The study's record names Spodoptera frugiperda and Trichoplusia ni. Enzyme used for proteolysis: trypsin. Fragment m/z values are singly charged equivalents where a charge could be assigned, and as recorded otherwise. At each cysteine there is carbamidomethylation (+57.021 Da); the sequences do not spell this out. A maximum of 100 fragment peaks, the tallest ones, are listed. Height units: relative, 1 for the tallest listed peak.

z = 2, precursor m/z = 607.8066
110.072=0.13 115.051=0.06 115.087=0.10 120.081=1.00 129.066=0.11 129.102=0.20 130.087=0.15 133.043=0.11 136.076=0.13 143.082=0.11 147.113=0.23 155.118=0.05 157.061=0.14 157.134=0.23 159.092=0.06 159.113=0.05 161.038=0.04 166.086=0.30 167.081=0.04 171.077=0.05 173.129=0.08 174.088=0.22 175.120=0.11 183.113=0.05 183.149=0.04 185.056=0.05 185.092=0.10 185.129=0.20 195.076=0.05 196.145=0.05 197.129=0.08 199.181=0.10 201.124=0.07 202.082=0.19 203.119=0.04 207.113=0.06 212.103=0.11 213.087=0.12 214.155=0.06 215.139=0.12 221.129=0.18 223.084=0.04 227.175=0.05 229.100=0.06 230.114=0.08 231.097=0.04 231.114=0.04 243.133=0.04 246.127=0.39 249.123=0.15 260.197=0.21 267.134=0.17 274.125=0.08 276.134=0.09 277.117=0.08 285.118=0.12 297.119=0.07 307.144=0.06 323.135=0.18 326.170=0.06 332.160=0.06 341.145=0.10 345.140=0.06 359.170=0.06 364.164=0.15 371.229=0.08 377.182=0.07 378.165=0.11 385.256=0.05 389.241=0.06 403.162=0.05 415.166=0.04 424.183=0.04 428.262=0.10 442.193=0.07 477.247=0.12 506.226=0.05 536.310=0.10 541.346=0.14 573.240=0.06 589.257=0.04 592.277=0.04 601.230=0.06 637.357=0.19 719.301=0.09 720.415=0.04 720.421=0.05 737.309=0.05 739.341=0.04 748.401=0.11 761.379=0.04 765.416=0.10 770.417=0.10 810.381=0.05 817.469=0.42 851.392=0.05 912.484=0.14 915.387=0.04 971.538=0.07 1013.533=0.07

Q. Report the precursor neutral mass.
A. In daltons, 1213.599, from (m/z − 1.00728) × 2.

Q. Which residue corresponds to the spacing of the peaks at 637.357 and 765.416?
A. The spacing comes out at 128.059. That corresponds to glutamine (Q), residue mass 128.059.

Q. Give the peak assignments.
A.
120.081 → immonium F
129.102 → y1-H2O
130.087 → y1-NH3
147.113 → y1
174.088 → a2
185.056 → b2-NH3
202.082 → b2
260.197 → y2
285.118 → b3-H2O
359.170 → internal TFQ-H2O
371.229 → y3-H2O
377.182 → internal TFQ
378.165 → internal TFE
389.241 → y3
506.226 → internal QTFE
536.310 → y4
637.357 → y5
765.416 → y6
912.484 → y7
1013.533 → y8

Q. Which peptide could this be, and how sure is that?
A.
  NSTFQTFELK, high

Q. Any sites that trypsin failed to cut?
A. It has none.